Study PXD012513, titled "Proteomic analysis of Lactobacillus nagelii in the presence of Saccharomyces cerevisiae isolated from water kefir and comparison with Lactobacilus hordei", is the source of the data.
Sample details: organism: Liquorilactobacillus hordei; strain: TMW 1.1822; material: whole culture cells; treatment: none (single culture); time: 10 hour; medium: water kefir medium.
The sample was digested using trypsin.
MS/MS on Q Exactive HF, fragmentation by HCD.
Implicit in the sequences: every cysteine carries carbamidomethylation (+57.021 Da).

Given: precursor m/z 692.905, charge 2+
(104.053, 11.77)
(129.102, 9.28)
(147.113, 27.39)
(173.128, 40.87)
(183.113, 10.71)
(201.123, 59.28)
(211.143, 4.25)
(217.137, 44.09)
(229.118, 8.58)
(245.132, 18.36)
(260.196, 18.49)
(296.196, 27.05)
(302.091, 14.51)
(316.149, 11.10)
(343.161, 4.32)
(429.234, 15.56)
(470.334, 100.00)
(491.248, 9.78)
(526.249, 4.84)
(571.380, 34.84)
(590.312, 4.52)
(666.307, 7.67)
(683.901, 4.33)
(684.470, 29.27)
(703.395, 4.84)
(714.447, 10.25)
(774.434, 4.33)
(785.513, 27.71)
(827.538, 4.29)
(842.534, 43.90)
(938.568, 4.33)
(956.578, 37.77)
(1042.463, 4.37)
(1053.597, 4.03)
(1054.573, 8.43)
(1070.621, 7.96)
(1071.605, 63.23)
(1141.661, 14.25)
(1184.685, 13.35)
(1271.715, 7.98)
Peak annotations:
ion	m/z
y1 +K	147.11
y2 +L	260.20
y4 +PL	470.33
y5 +T	571.38
y6 +L	684.47
y7 +T	785.51
y8 +G	842.53
y9 +N	956.58
y10 +D	1071.61
y11 +L	1184.69
y12 +S	1271.72
b2 +LS	201.12
b4 +LD	429.23
y1-H2O	129.10
y9-H2O	938.57
y10-H2O	1053.60
y10-NH3	1054.57
b2-H2O	183.11
b3-H2O	296.20
b5-NH3	526.25
a2	173.13
prec-H2O++	683.90
int(PL)	211.14
int(LD)	229.12
int(SLD)	316.15
int(LDN)	343.16
Ranking:
1. LSLDNGTLTPLLK (99%)
Calculated mass: 1383.7973 Da
Intensity explained: 79%
Backbone bonds with an ion: 11 of 12
Protein match: HTH-type transcriptional regulator SarZ (BSQ49_11715, A0A3Q8CZE3)
Position in protein: 65-77
Taxon: Liquorilactobacillus hordei
Precursor neutral mass: 1383.795 Da
Another precursor seems to contribute: MIADQLNIAGIVK, charge 2, m/z 693.39; its peaks: b2 245.13, y7 714.45, y8 827.54, y10 1070.62, y11 1141.66